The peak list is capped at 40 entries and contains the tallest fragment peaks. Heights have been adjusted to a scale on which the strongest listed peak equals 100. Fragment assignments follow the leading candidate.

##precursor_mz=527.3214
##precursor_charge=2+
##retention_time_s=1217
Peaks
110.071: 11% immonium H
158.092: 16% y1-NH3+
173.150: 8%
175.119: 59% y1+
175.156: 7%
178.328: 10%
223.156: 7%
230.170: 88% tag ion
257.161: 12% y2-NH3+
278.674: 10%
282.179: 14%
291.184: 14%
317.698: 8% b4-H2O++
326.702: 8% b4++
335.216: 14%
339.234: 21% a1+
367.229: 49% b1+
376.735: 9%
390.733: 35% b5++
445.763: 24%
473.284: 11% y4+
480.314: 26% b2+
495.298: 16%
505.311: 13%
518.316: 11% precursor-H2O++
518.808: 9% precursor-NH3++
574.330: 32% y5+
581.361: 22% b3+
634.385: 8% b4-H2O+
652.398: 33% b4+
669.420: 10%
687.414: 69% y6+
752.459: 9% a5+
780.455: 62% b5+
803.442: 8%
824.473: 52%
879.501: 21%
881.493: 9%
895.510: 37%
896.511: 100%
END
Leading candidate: [TMT6plex]-HLTAQVR (very strong, 99%)
PTMs: a TMT 6/10/11-plex tag on the N-terminus | Monoisotopic mass: 1052.6294 Da | Precursor mass error: -1.1 ppm | Explained intensity: 61% | Backbone bonds with an ion: 6 of 6 | Precursor neutral mass: 1052.628 Da

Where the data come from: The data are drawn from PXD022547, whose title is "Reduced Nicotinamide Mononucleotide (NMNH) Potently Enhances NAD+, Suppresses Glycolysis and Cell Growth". The sample was taken from Homo sapiens. Recorded for this sample: material: cultured cells. The enzyme used for digestion was trypsin. The instrument in this experiment was Orbitrap Fusion Lumos; ions were fragmented by HCD.